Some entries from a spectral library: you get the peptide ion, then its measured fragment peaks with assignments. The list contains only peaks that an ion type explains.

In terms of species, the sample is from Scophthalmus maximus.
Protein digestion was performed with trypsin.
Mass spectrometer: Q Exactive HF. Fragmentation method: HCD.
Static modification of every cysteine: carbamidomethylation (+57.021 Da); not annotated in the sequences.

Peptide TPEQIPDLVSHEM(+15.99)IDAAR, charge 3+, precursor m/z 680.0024
110.071 9 imm(H)
171.113 16 a2
175.119 8 y1
199.108 20 b2
213.087 6 internal PD
227.103 10 internal PE
258.109 11 internal EQ
310.142 4 b3-H2O
317.193 11 y3
326.172 11 internal IPD
328.150 8 b3
355.161 16 internal PEQ
425.240 4 internal PDLV
456.209 24 b4
468.246 6 internal PEQI
479.725 6 y8²⁺
491.243 6 y9-CH4SO²⁺
523.239 8 y9²⁺
541.295 6 a5
551.284 5 b5-H2O
569.294 17 b5
597.318 6 y11-CH4SO²⁺
628.340 6 y6-CH4SO
629.316 13 y11²⁺
646.320 29 y17³⁺
658.672 5 prec-CH4SO³⁺
659.002 10 prec-CH4SO³⁺+i
674.003 6 prec-H2O³⁺
674.331 11 prec-NH3³⁺
692.335 5 y6
703.357 32 y13-CH4SO²⁺
726.349 4 y13-H2O²⁺
726.848 4 y13-NH3²⁺
735.357 100 y13²⁺
757.384 5 y7-CH4SO
759.896 9 y14-CH4SO²⁺
791.896 16 y14²⁺
821.381 9 y7
847.425 7 y15-NH3²⁺
855.921 8 y15²⁺
888.447 4 y16-CH4SO²⁺
894.453 6 b8
911.451 4 y16-H2O²⁺
911.937 8 y16-NH3²⁺
920.453 12 y16²⁺
958.443 7 y8
981.469 7 y9-CH4SO
1045.468 15 y9
1469.717 6 y13
ID confidence: 99%